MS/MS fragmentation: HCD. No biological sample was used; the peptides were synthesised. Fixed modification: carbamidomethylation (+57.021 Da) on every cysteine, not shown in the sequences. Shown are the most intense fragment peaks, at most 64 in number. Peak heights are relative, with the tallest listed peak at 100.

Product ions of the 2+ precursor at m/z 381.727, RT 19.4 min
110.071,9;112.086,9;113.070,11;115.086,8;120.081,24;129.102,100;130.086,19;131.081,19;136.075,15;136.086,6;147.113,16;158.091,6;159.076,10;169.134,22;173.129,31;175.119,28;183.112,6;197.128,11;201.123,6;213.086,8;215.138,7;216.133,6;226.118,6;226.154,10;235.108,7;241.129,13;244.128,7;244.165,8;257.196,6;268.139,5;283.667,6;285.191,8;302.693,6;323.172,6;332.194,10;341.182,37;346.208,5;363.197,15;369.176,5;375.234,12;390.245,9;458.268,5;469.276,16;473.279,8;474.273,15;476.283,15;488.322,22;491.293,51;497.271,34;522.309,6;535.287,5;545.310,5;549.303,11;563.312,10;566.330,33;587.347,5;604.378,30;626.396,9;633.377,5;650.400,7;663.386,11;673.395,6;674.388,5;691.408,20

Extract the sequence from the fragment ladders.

The precursor is at m/z 381.727, its charge is 2+, and its neutral mass is 761.439 Da.

The y ladder begins at 19.018 (water plus a proton) and is read from the C-terminus:
y1 147.113: +128.095 = K
y3 390.245: +243.132 = a gap that could be D + K, or R + S
y4 491.293: +101.048 = T
y5 604.378: +113.085 = L/I
y6 691.408: +87.030 = S
Remaining mass between the last y ion and MH+: 71.04 = A

Together the steps give ASLT(243.132 Da)K, with each open stretch written as its mass. L = Leu or Ile.

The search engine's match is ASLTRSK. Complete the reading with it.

The gap of 243.132 is RS, calculated 243.133.
The peptide's calculated mass is 761.440 Da.

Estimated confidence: 0.98
Peak labels:
mz,ion
147.113,y1
390.245,y3
491.293,y4
604.378,y5
302.693,y5^2+
691.408,y6
346.208,y6^2+
159.076,b2
129.102,y1-H2O
130.086,y1-NH3
216.133,y2-H2O
473.279,y4-H2O
587.347,y5-NH3
673.395,y6-H2O
674.388,y6-NH3
131.081,a2
244.165,a3
458.268,internal SLTR
112.086,imm(R-NH3)